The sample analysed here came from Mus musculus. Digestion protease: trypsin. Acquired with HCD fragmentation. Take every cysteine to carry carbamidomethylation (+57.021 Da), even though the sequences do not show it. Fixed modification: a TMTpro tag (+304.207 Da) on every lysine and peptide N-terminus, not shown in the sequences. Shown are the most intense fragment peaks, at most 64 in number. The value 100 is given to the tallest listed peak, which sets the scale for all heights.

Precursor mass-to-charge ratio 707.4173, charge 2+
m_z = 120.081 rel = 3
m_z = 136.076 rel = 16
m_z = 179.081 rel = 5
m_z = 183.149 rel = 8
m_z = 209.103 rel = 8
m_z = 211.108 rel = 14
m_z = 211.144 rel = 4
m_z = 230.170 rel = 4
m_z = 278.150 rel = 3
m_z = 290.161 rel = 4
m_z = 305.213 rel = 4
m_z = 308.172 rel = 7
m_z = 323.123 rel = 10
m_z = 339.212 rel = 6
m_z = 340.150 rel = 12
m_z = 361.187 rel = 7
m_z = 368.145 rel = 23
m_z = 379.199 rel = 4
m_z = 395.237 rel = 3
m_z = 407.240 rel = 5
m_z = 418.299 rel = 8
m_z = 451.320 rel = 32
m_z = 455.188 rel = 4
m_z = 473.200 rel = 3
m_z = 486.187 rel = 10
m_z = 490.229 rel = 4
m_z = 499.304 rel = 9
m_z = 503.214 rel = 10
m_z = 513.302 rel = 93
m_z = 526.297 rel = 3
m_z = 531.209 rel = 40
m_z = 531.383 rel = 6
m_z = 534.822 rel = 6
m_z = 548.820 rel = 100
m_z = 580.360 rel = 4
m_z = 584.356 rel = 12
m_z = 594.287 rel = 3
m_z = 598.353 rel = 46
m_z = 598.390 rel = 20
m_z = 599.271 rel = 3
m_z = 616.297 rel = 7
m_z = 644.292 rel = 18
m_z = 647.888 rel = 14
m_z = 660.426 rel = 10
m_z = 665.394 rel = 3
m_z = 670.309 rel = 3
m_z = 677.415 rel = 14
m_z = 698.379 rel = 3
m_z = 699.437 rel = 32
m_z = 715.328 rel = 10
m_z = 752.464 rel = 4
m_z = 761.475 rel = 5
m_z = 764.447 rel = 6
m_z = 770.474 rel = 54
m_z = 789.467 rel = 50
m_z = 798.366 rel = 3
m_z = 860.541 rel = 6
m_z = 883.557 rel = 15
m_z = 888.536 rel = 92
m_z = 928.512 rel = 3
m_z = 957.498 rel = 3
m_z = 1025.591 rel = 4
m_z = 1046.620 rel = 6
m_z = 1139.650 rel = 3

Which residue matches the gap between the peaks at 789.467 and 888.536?
A residue mass of 99.068, that of valine (V), matches the observed gap of 99.069.

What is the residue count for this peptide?
Residues: 10.

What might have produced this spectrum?
- LIEEVHAVVT (0.99)

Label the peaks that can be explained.
209.103: internal HA | 305.213: intact tag | 308.172: internal VHA | 407.240: internal VHAV | 418.299: b1 | 513.302: b6++ | 526.297: y5 | 531.383: b2 | 548.820: b7++ | 598.353: b8++ | 647.888: b9++ | 660.426: b3 | 761.475: a4 | 789.467: b4 | 860.541: a5 | 888.536: b5 | 1025.591: b6

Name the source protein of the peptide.
AP-2 complex subunit sigma (Ap2s1, P62743), residues 31 to 40.